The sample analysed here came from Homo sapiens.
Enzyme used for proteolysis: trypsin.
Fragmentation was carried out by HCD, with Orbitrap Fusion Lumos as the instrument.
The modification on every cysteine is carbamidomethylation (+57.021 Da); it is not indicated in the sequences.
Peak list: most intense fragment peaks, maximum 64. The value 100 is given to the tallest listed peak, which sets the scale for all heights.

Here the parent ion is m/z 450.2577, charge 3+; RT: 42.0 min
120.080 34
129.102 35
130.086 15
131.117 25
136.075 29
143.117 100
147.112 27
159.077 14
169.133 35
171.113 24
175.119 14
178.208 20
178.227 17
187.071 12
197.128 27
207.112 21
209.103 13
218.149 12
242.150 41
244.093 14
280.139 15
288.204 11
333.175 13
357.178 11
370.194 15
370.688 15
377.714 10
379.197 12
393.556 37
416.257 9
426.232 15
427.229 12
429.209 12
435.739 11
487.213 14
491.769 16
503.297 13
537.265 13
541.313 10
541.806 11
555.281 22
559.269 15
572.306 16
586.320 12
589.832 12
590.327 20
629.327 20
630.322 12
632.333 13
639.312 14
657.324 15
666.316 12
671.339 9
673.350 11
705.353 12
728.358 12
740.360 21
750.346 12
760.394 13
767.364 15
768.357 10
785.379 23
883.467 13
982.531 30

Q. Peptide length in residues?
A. 11 residues long.

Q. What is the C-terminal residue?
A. Lysine (K).

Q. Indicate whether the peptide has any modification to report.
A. Yes, specifically a diglycine remnant of ubiquitin on K8.

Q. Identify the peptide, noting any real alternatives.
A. GIPVVEHK[GG]VEK (near certain)

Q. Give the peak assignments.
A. 147.112: y1 +K | 377.714: y5(2+) | 883.467: y6 +E | 982.531: y7 +V | 491.769: y7(2+) | 589.832: y9(2+) +PV | 393.556: y9(3+) | 171.113: b2 +GI | 129.102: y1-H2O | 130.086: y1-NH3 | 143.117: a2